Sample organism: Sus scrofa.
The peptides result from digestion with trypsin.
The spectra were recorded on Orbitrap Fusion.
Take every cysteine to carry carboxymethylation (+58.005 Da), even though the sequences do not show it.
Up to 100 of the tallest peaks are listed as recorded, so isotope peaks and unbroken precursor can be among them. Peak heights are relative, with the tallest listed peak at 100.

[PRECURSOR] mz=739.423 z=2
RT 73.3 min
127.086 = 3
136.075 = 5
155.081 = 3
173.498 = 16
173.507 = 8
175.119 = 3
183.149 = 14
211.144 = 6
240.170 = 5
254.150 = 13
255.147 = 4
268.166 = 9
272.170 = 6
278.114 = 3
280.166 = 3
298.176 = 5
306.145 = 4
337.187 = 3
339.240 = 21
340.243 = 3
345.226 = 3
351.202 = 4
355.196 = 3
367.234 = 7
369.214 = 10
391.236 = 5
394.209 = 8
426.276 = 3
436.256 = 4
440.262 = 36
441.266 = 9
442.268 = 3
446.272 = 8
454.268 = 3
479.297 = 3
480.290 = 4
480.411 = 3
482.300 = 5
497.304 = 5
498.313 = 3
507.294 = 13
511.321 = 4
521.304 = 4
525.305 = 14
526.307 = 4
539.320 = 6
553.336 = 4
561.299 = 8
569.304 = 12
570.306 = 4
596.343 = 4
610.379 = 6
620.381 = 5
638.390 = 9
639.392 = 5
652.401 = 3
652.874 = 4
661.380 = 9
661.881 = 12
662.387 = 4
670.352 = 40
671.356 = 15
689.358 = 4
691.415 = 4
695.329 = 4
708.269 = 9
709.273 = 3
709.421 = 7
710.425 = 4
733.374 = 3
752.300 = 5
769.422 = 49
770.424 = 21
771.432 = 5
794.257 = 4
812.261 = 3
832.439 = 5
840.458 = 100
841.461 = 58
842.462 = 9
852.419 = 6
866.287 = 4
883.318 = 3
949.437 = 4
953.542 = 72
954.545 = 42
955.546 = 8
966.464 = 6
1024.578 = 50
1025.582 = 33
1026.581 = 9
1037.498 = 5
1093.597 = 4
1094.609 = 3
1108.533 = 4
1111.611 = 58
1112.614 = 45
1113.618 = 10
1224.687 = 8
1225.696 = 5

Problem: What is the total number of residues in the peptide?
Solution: 15 residues in total.

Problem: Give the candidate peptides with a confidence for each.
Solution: VGPLSAIAVTEPAPR (confidence 99%)

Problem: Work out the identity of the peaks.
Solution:
127.086 → GP-CO internal
155.081 → GP internal
175.119 → y1
183.149 → PL-CO internal
211.144 → PL internal
254.150 → b3
255.147 → y2-NH3
268.166 → GPL internal
272.170 → y2
280.166 → PLS-H2O internal
298.176 → PLS internal
339.240 → a4
340.243 → a4 isotope
355.196 → GPLS internal
367.234 → b4
369.214 → PLSA internal
436.256 → b5-H2O
440.262 → y4
441.266 → y4 isotope
442.268 → y4 2nd isotope
454.268 → b5
482.300 → PLSAI internal
507.294 → b6-H2O
525.305 → b6
526.307 → b6 isotope
553.336 → PLSAIA internal
569.304 → y5
570.306 → y5 isotope
620.381 → b7-H2O
638.390 → b7
639.392 → b7 isotope
661.380 → y13 2+
661.881 → y13 2+ isotope
662.387 → y13 2+ 2nd isotope
670.352 → y6
671.356 → y6 isotope
691.415 → b8-H2O
709.421 → b8
710.425 → b8 isotope
769.422 → y7
770.424 → y7 isotope
771.432 → y7 2nd isotope
840.458 → y8
841.461 → y8 isotope
842.462 → y8 2nd isotope
953.542 → y9
954.545 → y9 isotope
955.546 → y9 2nd isotope
1024.578 → y10
1025.582 → y10 isotope
1026.581 → y10 2nd isotope
1093.597 → y11-H2O
1094.609 → y11-H2O isotope
1111.611 → y11
1112.614 → y11 isotope
1113.618 → y11 2nd isotope
1224.687 → y12
1225.696 → y12 isotope

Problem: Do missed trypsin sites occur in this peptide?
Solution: None present.

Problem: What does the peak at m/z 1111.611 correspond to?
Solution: The peak at m/z 1111.611 belongs to y11, i.e. the last 11 residues (SAIAVTEPAPR), charge 1+.

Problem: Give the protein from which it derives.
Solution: Tenascin XB (TNXB, K7GRK7), residues 1853 to 1867; it is shared, with other genes numbering 4.

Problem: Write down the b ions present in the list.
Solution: b3, b4, b5, b6, b7 and b8.